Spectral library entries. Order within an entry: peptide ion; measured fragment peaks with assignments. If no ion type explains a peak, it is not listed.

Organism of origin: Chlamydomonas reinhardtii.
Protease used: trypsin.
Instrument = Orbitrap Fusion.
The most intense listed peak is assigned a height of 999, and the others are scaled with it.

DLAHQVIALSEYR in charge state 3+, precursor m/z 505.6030
175.119	205	y1
201.123	336	a2
321.156	122	y2-NH3
338.182	487	y2
437.215	134	b4
467.225	258	y3
554.257	999	y4
565.273	466	b5
664.341	865	b6
667.340	584	y5
738.378	930	y6
777.425	193	b7
848.465	134	b8
Est. probability: 99%

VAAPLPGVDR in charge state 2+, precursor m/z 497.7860
70.066	318	imm. P
72.081	460	imm. V
86.097	568	imm. L/I
141.102	46	internal-AP-CO
143.118	219	a2
169.097	161	internal-AP
171.113	762	b2
175.118	195	y1
183.149	330	internal-PL-CO
211.144	200	internal-PL
242.149	118	b3
272.147	240	y5^2+
446.236	39	y4
526.265	30	y5-NH3
543.288	999	y5
656.365	119	y6
753.424	585	y7
824.460	140	y8
895.495	103	y9
Est. probability: 99%

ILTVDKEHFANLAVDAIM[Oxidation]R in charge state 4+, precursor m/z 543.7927
175.119	137	y1
199.180	502	a2
215.102	108	internal-VD
227.175	396	b2
322.154	200	y2
328.223	197	b3
371.240	104	y3-CH4SO
435.238	276	y3
442.277	273	y4-CH4SO
506.275	311	y4
557.303	621	y5-CH4SO
577.814	140	b10^2+
621.302	999	y5
634.835	566	b11^2+
656.371	435	y6-CH4SO
682.372	188	b12-H2O^2+
691.376	629	b12^2+
720.371	518	y6
726.895	254	b13^2+
Est. probability: 99%

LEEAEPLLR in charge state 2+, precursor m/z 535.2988
86.097	999	imm. L/I
102.055	191	imm. E
175.118	187	y1
215.139	852	a2
243.133	639	b2
249.673	106	y4^2+
498.338	994	y4
627.380	162	y5
698.422	484	y6
809.449	90	y7-H2O
827.459	892	y7
956.497	211	y8
Est. probability: 99%